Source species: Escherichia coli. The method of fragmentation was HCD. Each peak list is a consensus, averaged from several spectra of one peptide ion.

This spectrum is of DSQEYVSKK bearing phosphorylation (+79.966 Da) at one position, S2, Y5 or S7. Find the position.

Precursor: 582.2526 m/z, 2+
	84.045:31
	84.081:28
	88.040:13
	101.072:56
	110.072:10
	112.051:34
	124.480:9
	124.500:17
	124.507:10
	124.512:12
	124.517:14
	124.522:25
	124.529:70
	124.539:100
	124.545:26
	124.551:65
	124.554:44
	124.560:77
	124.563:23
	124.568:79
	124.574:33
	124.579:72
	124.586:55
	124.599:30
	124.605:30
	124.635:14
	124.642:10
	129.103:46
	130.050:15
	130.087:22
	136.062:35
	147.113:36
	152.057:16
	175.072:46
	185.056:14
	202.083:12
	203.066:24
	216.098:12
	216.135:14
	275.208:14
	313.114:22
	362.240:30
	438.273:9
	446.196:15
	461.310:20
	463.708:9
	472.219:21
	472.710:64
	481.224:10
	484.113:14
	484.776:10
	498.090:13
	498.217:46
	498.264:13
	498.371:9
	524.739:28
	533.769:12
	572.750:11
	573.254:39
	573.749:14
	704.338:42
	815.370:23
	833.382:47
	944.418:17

Y5 is the modified position, so the peptide reads DSQEY[Phospho]VSKK. The modification must be on Y5, not on S7, to fit y3 at 362.240 and y4 at 461.310. Ion evidence (b2 at 203.066, y5 at 704.338 and y6 at 833.382) fits Y5, not S2.

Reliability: 99%
Ions assigned: 472.710 -> y7-NH3 2+, 101.072 -> Imm-Q, 833.382 -> y6, 129.103 -> y1-H2O, 175.072 -> a2, 704.338 -> y5, 147.113 -> y1, 84.045 -> Imm-E-H2O, 362.240 -> y3, 524.739 -> y8 2+, 84.081 -> Imm-K-NH3, 203.066 -> b2, 815.370 -> y6-H2O, 130.087 -> y1-NH3, 313.114 -> b3-H2O, 472.219 -> y7-H2O 2+, 461.310 -> y4, 944.418 -> y7-NH3, 185.056 -> b2-H2O, 275.208 -> y2, 88.040 -> a1, 481.224 -> y7 2+